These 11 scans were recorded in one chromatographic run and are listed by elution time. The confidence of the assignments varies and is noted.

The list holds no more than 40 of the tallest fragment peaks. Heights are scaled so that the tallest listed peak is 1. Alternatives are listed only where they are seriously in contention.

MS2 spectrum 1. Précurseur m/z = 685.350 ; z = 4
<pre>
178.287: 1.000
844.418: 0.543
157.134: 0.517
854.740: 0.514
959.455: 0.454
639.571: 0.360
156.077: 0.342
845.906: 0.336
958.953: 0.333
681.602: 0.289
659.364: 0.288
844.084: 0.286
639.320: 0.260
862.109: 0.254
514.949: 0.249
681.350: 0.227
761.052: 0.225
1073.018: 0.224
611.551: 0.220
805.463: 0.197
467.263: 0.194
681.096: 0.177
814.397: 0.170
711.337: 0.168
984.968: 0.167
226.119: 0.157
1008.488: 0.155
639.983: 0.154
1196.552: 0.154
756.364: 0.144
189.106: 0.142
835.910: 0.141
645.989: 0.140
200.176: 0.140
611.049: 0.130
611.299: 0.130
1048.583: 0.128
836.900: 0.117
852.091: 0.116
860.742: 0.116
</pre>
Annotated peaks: y1 at 156.077, y4 at 467.263, y9 at 1048.583, y12^2+ at 659.364, y14^3+ at 514.949, y20^3+ at 761.052, y21^3+ at 814.397, y21^4+ at 611.049, y22^3+ at 852.091, y22^4+ at 639.320, b10 at 1196.552, b12^2+ at 711.337, b15^2+ at 845.906, b17^2+ at 958.953, b18^2+ at 1008.488, y7-NH3 at 805.463, b15-H2O^2+ at 836.900, a2 at 157.134, precursor-NH3^4+ at 681.096, y21^4+ iso1 at 611.299, y21^4+ iso2 at 611.551, y22^4+ iso1 at 639.571, precursor-NH3^4+ iso1 at 681.350, precursor-NH3^4+ iso2 at 681.602, b17^2+ iso1 at 959.455
Call: ALLC[Carbamidomethyl]HDTFTHPQPTAPEVQKPTLH
How sure: 0.90
Theoretical neutral mass: 2737.3646 Da
Cleavages seen: 10 of 23
Observed mass: 2737.371 Da

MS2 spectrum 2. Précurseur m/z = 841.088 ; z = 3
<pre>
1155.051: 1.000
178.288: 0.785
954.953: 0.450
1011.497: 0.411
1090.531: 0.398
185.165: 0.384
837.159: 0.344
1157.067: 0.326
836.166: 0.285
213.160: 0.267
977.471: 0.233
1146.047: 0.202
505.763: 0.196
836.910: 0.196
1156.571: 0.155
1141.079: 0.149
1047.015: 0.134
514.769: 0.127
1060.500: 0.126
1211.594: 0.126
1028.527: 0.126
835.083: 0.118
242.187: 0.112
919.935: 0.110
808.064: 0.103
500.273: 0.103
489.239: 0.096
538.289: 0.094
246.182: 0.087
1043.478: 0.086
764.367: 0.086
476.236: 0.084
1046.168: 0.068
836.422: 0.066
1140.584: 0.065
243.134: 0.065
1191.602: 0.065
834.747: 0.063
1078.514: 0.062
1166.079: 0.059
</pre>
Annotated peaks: y18^2+ at 954.953, y19^2+ at 1011.497, y20^2+ at 1047.015, y21^2+ at 1090.531, y22^2+ at 1155.051, y23^2+ at 1211.594, y23^3+ at 808.064, b2 at 213.160, b5 at 500.273, y22-H2O^2+ at 1146.047, a2 at 185.165, precursor-H2O^3+ at 835.083, int. LK at 242.187, int. LE at 243.134
Call: VLESAIANAEHN[Ammonia-loss]DGADIDDLKVTK
How sure: 0.10
Not ruled out: VLESAIAN[Ammonia-loss]AEHNDGADIDDLKVTK [0.10]
Localization is not certain.
Observed mass: 2520.242 Da

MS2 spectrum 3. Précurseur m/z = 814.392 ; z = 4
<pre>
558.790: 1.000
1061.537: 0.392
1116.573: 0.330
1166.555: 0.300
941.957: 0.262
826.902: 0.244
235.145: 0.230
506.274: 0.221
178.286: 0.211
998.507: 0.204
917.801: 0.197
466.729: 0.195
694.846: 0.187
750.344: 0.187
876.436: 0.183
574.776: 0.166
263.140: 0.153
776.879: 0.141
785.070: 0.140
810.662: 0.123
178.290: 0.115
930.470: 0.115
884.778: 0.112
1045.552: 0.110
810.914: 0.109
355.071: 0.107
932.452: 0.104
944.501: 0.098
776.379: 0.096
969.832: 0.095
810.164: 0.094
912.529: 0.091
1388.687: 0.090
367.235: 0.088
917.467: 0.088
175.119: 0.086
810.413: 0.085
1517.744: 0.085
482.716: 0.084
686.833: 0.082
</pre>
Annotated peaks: y1 at 175.119, y12 at 1388.687, y12^2+ at 694.846, y13^2+ at 776.379, y14^2+ at 826.902, y15^2+ at 876.436, y16^2+ at 941.957, y17^2+ at 998.507, b13^2+ at 686.833, b5-NH3^2+ at 263.140, y13^2+ iso1 at 776.879
Call: AKAE[Methyl]QAGDNLSC[Carbamidomethyl]IMVTYPSTHGVYEETIR
How sure: 0.25
Not ruled out: AKAEQAGD[Methyl]NLSC[Carbamidomethyl]IMVTYPSTHGVYEETIR [0.10]
Localization is not certain.
Observed mass: 3253.539 Da

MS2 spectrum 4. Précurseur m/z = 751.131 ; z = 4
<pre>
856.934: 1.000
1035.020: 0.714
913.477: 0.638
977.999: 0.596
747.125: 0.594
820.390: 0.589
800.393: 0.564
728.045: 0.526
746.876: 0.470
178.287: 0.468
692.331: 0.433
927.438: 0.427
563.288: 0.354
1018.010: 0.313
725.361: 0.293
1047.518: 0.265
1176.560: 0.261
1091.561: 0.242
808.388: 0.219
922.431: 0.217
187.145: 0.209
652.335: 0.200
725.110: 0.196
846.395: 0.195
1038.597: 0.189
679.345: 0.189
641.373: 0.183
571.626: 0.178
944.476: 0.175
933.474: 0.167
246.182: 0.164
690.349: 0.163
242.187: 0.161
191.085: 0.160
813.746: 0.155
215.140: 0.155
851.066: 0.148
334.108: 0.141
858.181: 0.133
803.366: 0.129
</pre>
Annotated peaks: y2 at 246.182, y5 at 563.288, y6 at 692.331, y7 at 820.390, y8 at 933.474, y9 at 1047.518, y10 at 1176.560, b8 at 913.477, b14^2+ at 800.393, b15^2+ at 856.934, b15^3+ at 571.626, b17^2+ at 977.999, b17^3+ at 652.335, b18^2+ at 1035.020, b18^3+ at 690.349, b19^2+ at 1091.561, b19^3+ at 728.045, b21^3+ at 813.746, y7-NH3 at 803.366, precursor-NH3^4+ at 746.876, precursor-NH3^4+ iso1 at 747.125
Call: RAVIESE[Methyl]NSAERDQLLENLQEGMEVK
How sure: 0.10
Not ruled out: RAVIE[Methyl]SENSAERDQLLENLQEGMEVK [0.10]; RAVIESENSAE[Methyl]RDQLLENLQEGMEVK [0.05]
Localization is not certain.
Observed mass: 3000.495 Da

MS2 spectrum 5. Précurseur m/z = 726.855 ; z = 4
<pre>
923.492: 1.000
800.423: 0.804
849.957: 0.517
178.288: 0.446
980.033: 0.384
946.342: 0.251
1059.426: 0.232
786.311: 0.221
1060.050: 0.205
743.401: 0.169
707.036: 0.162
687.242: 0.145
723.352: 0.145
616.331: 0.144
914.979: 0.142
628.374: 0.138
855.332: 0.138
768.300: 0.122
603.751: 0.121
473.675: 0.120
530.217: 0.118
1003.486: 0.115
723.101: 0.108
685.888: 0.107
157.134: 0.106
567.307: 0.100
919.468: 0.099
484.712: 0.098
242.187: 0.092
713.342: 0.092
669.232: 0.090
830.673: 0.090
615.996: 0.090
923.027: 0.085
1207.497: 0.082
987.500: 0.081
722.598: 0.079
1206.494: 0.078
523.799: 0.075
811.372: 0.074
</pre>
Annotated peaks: y11^2+ at 628.374, y12^2+ at 685.888, y13^2+ at 743.401, y14^2+ at 800.423, y15^2+ at 849.957, y16^2+ at 923.492, y16^3+ at 615.996, y17^2+ at 980.033, y18^2+ at 1060.050, y18^3+ at 707.036, b7 at 687.242, b8 at 786.311, b9 at 946.342, b10 at 1059.426, b11 at 1206.494, y16-NH3^2+ at 914.979, b7-H2O at 669.232, b8-H2O at 768.300, precursor-NH3^4+ at 722.598, int. LK at 242.187, y16^3+ iso1 at 616.331, b11 iso1 at 1207.497
Call: TAN[Ammonia-loss]GC[Carbamidomethyl]EAVC[Carbamidomethyl]IFVNDDGSRPVLEELKK
How sure: 0.35
Observed mass: 2903.391 Da

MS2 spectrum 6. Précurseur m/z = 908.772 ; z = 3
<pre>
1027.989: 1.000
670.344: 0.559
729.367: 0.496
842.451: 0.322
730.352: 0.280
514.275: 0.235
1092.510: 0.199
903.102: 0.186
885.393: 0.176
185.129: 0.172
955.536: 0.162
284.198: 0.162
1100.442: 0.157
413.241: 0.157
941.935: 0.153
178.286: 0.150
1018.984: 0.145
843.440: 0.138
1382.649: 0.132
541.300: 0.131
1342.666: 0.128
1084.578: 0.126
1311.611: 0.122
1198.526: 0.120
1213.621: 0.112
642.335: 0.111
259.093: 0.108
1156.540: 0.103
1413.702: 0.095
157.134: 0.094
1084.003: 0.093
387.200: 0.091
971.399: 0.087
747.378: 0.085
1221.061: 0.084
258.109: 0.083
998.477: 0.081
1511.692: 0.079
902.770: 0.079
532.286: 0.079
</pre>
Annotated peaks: none
Call: no reliable match
Observed mass: 2723.294 Da

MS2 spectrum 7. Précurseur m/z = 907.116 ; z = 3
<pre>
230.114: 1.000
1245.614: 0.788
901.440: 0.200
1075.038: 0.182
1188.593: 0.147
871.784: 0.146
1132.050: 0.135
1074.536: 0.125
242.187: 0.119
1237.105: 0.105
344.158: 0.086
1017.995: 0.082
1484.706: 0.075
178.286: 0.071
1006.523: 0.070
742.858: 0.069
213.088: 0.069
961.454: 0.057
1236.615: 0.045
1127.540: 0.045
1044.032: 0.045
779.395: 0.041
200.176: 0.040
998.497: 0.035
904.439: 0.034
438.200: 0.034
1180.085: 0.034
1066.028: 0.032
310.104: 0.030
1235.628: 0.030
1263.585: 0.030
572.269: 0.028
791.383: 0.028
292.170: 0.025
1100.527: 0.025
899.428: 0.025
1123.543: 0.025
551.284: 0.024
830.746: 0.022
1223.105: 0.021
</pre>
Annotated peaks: y2 at 230.114, y3 at 344.158, y5 at 572.269, y11 at 1235.628, b8 at 899.428, b9 at 998.497, b10 at 1127.540, b13 at 1484.706, b13^2+ at 742.858, b14^2+ at 791.383, b17^2+ at 961.454, b18^2+ at 1017.995, b19^2+ at 1074.536, b20^2+ at 1132.050, b21^2+ at 1188.593, b22^2+ at 1245.614, y2-NH3 at 213.088, b19-NH3^2+ at 1066.028, b20-NH3^2+ at 1123.543, b21-NH3^2+ at 1180.085, b22-H2O^2+ at 1236.615, b22-NH3^2+ at 1237.105, precursor-NH3^3+ at 901.440, int. PPQD at 438.200, int. PPQDL at 551.284, b19^2+ iso1 at 1075.038
Call: GVSFEIEHVEKDNPPQDLIDLNPN
How sure: 0.99
Theoretical neutral mass: 2718.3137 Da
Cleavages seen: 11 of 23
Observed mass: 2718.326 Da

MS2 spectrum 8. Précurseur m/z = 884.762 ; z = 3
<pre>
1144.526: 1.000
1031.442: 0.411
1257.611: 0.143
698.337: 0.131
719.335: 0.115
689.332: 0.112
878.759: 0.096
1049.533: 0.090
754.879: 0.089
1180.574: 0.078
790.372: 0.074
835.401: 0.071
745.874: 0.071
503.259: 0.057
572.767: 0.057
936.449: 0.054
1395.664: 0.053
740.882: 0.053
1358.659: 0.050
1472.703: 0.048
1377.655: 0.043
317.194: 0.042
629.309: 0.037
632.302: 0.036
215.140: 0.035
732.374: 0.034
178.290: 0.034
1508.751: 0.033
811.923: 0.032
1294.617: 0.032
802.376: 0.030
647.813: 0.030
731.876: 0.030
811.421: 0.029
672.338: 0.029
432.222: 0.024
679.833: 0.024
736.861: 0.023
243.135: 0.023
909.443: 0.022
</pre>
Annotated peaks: y3 at 317.194, y4 at 432.222, y5 at 503.259, y6 at 632.302, y7 at 719.335, y8 at 790.372, y11 at 1031.442, y12 at 1144.526, y12^2+ at 572.767, y13 at 1257.611, y13^2+ at 629.309, y14 at 1358.659, y14^2+ at 679.833, y15 at 1472.703, y15^2+ at 736.861, y16^2+ at 802.376, y18^2+ at 909.443, b2 at 243.135, b5 at 672.338, b6 at 835.401, b7 at 936.449, b8 at 1049.533, b9 at 1180.574, b10 at 1294.617, b10^2+ at 647.813, b11 at 1395.664, b11^2+ at 698.337, b12 at 1508.751, b12^2+ at 754.879, b13^2+ at 811.421, b11-H2O at 1377.655, b11-H2O^2+ at 689.332, b12-H2O^2+ at 745.874, a2 at 215.140, precursor-H2O^3+ at 878.759, b13^2+ iso1 at 811.923
Call: IEKDWYTLMNTIIN[Ammonia-loss]GSASEADAAR
How sure: 0.70
Observed mass: 2651.264 Da

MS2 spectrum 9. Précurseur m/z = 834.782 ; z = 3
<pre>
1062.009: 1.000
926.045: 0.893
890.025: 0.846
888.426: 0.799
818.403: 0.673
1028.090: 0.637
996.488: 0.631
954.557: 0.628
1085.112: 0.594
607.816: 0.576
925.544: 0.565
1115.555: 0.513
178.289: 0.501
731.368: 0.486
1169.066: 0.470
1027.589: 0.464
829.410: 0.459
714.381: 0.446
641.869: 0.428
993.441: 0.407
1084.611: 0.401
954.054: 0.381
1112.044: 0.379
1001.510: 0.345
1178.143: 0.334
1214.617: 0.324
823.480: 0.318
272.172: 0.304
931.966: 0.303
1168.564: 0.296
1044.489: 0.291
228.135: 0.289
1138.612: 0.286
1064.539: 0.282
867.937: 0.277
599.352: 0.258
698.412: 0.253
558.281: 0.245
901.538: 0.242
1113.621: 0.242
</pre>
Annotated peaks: y9 at 993.441, b9 at 823.480, b13^2+ at 641.869, b14^2+ at 698.412, b17^2+ at 890.025, b18^2+ at 925.544, b19^2+ at 954.054, b20^2+ at 1027.589, b21^2+ at 1084.611, y22-H2O^2+ at 1178.143, b18^2+ iso1 at 926.045, b19^2+ iso1 at 954.557, b20^2+ iso1 at 1028.090, b21^2+ iso1 at 1085.112
Call: GATGRPVALLAQFLLNRAGFNGEE isolated at M+1
How sure: 0.85
Theoretical neutral mass: 2500.3187 Da
Cleavages seen: 9 of 23
Observed mass: 2501.324 Da (M+1 peak)

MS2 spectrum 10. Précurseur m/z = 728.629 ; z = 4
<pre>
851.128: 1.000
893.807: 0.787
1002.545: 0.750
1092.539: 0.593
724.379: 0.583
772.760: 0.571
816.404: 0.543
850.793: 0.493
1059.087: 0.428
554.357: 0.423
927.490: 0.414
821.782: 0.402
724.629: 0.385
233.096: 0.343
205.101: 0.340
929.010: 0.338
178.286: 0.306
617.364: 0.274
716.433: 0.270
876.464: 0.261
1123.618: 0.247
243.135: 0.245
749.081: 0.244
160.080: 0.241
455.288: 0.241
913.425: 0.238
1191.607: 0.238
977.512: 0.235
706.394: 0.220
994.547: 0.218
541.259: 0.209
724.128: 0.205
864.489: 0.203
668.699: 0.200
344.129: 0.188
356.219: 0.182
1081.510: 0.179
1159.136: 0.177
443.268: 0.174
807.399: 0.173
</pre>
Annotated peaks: y8^2+ at 443.268, y15^2+ at 864.489, y16^2+ at 929.010, y17^2+ at 1002.545, y17^3+ at 668.699, y18^2+ at 1059.087, y18^3+ at 706.394, y19^3+ at 749.081, y20^3+ at 772.760, y21^3+ at 821.782, y22^3+ at 850.793, y23^3+ at 893.807, y24^3+ at 927.490, b2 at 233.096, b3-H2O at 344.129, a2 at 205.101, precursor-H2O^4+ at 724.128, precursor-NH3^4+ at 724.379, int. EI at 243.135, precursor-NH3^4+ iso1 at 724.629, y22^3+ iso1 at 851.128
Call: MTESFAQLFEE[Methyl]SLKEIETRPGSIVR
How sure: 0.10
Not ruled out: MTESFAQLFEESLKE[Methyl]IETRPGSIVR [0.10]; MTESFAQLFEESLKEIE[Methyl]TRPGSIVR [0.10]
Localization is not certain.
Observed mass: 2910.487 Da

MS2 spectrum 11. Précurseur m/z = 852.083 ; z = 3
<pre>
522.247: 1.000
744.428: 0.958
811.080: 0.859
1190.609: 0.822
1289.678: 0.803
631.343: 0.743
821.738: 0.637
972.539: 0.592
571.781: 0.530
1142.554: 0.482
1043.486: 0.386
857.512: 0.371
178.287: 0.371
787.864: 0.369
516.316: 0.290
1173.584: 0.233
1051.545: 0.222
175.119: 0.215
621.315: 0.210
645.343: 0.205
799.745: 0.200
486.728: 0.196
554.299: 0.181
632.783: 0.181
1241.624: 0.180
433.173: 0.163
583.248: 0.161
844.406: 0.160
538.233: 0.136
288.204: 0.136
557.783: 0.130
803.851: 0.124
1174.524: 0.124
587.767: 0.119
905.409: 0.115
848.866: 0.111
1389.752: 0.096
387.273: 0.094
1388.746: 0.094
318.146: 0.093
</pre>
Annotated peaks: none
Call: no reliable match
Observed mass: 2553.227 Da

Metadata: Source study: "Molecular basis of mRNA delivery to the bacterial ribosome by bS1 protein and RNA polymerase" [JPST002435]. Organism(s): Escherichia coli. Sample conditions: fraction: peptide SEC fraction 7. The proteins were cleaved with trypsin. Precursors were fragmented using HCD; instrument: Orbitrap Fusion Lumos.